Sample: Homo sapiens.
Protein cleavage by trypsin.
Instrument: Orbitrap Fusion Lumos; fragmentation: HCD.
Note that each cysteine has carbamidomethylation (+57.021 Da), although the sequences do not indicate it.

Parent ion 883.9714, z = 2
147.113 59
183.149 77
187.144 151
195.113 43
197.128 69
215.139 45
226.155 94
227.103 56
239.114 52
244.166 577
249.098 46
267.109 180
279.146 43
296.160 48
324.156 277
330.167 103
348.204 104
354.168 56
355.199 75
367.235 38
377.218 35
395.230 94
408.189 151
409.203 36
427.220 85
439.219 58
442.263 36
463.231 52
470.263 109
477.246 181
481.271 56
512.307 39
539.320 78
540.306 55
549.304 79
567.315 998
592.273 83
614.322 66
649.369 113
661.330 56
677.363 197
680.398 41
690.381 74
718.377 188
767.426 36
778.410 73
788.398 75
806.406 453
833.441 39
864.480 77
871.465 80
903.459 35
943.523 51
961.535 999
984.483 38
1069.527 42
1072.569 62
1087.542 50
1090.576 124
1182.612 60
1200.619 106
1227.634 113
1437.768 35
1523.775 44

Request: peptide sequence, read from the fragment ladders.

The precursor appears at m/z 883.9714 with charge 2+; its neutral mass is 1765.928 Da.

The y series is read from the C-terminus and starts from water plus a proton (19.018):
y1 147.113: +128.095 = K
y2 244.166: +97.053 = P
y4 470.263: +226.097 = a gap that may be E + P (this step gives no order)
y5 567.315: +97.052 = P
y6 680.398: +113.083 = L/I
y7 767.426: +87.028 = S
y8 864.480: +97.054 = P
y9 961.535: +97.055 = P
y10 1090.576: +129.041 = E
y11 1227.634: +137.058 = H
y13 1437.768: +210.134 = a gap that may be L/I + P (this step gives no order)
Last y -> MH+ (whole peptide): 329.17 = an unread stretch

In the b series, reading runs from the N-terminus and begins at a proton (1.007):
b2 215.139: +214.132 = a gap that may be L/I + T (this step gives no order)
b3 330.167: +115.028 = D
b4 427.220: +97.053 = P
b5 540.306: +113.086 = L/I
b6 677.363: +137.057 = H
b7 806.406: +129.043 = E
b8 903.459: +97.053 = P
b10 1087.542: +184.083 = a gap that may be P + S (this step gives no order)
b11 1200.619: +113.077 = L/I
b ion 1523.775: +323.156 = a gap that may be H + W (this step gives no order)
From the last b ion up to MH+ less water: 225.15 = a gap that may be K + P (this step gives no order)

From these steps alone: [214.132 Da]DPLHEPPSLP[226.097 Da]PK. Read L as L or I.

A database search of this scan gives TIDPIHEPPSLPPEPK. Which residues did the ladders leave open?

214.132 Da is TI, whose residues add up to 214.132.
226.097 Da is PE, whose residues add up to 226.095.
Calculated mass 1765.925 Da; observed 1765.928 Da.

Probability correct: 0.99
Ions assigned:
- y9, 961.54
- y5, 567.32
- y2, 244.17
- b7, 806.41
- internal-EPP, 324.16
- b6, 677.36
- internal-PIHE, 477.25
- internal-HE, 267.11
- a2, 187.14
- y10, 1090.58
- y11, 1227.63
- a6, 649.37
- y4, 470.26
- b11, 1200.62
- internal-PIH, 348.20
- b3, 330.17
- internal-PPSL, 395.23
- y2-H2O, 226.16
- b4, 427.22
- y5-H2O, 549.30
- y8, 864.48
- b7-H2O, 788.40
- y3-H2O, 355.20
- a7, 778.41
- b2-H2O, 197.13
- y11^2+, 614.32
- y10-H2O, 1072.57
- b11-H2O, 1182.61
- y1, 147.11
- internal-EP, 227.10
- y9^2+, 481.27
- b5, 540.31
- internal-HE-CO, 239.11
- internal-DPIH, 463.23
- y9-H2O, 943.52
- b10, 1087.54
- internal-HE-H2O, 249.10
- b2, 215.14
- b14, 1523.78
- internal-PP, 195.11
- b10-H2O, 1069.53
- y6, 680.40
- a5, 512.31
- y15^2+, 833.44
- b4-H2O, 409.20
- y7, 767.43
- b8, 903.46
- y13, 1437.77